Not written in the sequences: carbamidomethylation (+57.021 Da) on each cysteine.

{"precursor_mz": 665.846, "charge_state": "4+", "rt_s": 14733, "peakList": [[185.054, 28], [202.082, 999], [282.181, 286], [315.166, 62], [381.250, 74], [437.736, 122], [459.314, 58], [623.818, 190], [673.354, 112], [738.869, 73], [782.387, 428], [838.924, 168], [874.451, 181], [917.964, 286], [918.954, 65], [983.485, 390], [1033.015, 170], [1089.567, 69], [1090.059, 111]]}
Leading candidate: SNIPALVMSAISMVGVTDHYDRRK
Reliability: 0.50
Other candidates: SNIPAIVMSAISMVGVTDHYDRRK - 0.50
Neutral mass: 2659.355 Da
Peak identities (first sequence): 459.314 -> y3 +RRK, 874.451 -> y6 +HYD, 437.736 -> y6^2+, 623.818 -> y10^2+, 673.354 -> y11^2+ +V, 738.869 -> y12^2+ +M, 782.387 -> y13^2+ +S, 838.924 -> y14^2+ +I, 917.964 -> y16^2+ +SA, 983.485 -> y17^2+ +M, 1033.015 -> y18^2+ +V, 1089.567 -> y19^2+ +L, 202.082 -> b2 +SN, 315.166 -> b3 +I, 185.054 -> b2-NH3, 282.181 -> IPA internal, 381.250 -> PALV internal

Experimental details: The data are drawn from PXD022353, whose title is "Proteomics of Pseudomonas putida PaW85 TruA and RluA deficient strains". The sample was sourced from Pseudomonas putida KT2440. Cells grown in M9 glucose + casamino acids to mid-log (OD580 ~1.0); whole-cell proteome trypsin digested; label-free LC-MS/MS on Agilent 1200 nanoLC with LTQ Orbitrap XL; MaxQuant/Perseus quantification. The sample: strain: PaW85 (KT2440 isogenic); material: whole cells; genotype: truA deletion; medium: M9 glucose + casamino acids; time: mid-log phase. Proteins were digested with trypsin. These spectra were measured on LTQ Orbitrap XL.